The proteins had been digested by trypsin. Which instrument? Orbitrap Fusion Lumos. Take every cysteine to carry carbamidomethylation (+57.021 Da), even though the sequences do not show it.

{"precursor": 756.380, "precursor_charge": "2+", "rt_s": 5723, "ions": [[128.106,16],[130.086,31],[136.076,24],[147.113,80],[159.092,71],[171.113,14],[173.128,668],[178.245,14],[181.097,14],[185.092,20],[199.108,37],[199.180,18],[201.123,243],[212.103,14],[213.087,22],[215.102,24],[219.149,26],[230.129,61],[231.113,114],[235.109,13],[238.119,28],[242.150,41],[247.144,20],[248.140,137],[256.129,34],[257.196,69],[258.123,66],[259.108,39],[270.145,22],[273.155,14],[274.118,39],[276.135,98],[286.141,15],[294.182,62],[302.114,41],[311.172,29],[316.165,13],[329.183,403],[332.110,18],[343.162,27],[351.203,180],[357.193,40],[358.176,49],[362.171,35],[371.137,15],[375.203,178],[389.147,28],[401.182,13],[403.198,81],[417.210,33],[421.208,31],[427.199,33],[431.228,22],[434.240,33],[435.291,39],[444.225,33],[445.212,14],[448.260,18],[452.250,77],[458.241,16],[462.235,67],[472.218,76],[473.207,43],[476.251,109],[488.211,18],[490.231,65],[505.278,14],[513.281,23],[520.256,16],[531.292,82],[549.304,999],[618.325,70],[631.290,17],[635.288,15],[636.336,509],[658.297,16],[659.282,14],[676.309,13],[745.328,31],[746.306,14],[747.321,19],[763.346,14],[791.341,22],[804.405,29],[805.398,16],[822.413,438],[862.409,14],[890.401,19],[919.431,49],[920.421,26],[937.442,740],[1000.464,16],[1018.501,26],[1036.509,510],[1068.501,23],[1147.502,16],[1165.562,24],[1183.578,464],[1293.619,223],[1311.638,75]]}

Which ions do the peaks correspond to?
- 147.113: y(1)+
- 294.182: y(2)+
- 351.203: y(3)+
- 452.250: y(4)+
- 549.304: y(5)+
- 636.336: y(6)+
- 822.413: y(7)+
- 937.442: y(8)+
- 1036.509: y(9)+
- 1183.578: y(10)+
- 1311.638: y(11)+
- 201.123: b(2)+
- 329.183: b(3)+
- 476.251: b(4)+
- 130.086: y(1)-NH3+
- 434.240: y(4)-H2O+
- 531.292: y(5)-H2O+
- 618.325: y(6)-H2O+
- 804.405: y(7)-H2O+
- 403.198: y(7)-NH3++
- 919.431: y(8)-H2O+
- 920.421: y(8)-NH3+
- 1018.501: y(9)-H2O+
- 1165.562: y(10)-H2O+
- 1293.619: y(11)-H2O+
- 311.172: b(3)-H2O+
- 458.241: b(4)-H2O+
- 173.128: a(2)+
- 171.113: int PT-CO
- 181.097: int PT-H2O
- 185.092: int SP
- 199.108: int PT
- 215.102: int VD
- 219.149: int FV-CO
- 238.119: int PTG-H2O
- 242.150: int IQ
- 247.144: int FV
- 248.140: int QF-CO
- 256.129: int PTG
- 274.118: int WS
- 276.135: int QF
- 286.141: int SPT
- 302.114: int DW
- 343.162: int SPTG
- 362.171: int FVD
- 371.137: int DWS-H2O
- 375.203: int QFV
- 389.147: int DWS
- 401.182: int VDW
- 472.218: int WSPT
- 488.211: int VDWS
- 490.231: int QFVD
- 159.092: immonium W

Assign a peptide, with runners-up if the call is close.
SIQFVDWSPTGFK (confidence 0.99)